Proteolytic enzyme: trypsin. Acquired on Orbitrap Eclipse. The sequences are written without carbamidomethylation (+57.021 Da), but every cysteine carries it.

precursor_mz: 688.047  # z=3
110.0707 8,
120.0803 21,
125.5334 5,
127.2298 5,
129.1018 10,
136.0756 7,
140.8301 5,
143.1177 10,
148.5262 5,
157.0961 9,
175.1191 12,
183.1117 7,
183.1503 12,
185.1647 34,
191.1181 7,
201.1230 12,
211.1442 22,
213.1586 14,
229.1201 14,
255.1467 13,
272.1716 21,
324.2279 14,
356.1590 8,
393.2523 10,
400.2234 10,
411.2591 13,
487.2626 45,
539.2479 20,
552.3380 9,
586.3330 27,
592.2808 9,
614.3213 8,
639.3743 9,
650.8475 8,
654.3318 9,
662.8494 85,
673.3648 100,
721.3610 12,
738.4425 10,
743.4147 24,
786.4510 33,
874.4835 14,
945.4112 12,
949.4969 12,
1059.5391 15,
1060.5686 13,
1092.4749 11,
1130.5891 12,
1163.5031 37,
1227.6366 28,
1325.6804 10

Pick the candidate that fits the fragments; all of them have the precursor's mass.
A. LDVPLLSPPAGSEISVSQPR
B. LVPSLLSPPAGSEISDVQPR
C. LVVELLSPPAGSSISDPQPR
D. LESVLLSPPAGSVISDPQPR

Best fit: A
Matched b and y ions per candidate: 13 for A, 5 for B, 4 for C and 3 for D.

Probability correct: 99%
Annotated peaks:
  175.1191 y1
  272.1716 y2
  487.2626 y4
  586.3330 y5
  673.3648 y6
  786.4510 y7
  1059.5391 y10
  1130.5891 y11
  1227.6366 y12
  614.3213 y12(2+)
  662.8494 y13(2+)
  229.1201 b2
  738.4425 b7
  255.1467 y2-NH3
  654.3318 y13-NH3(2+)
  201.1230 a2
  183.1503 int(PL-CO)
  211.1442 int(PL)
  324.2279 int(PLL)
  411.2591 int(PLLS)
  539.2479 int(PPAGSE)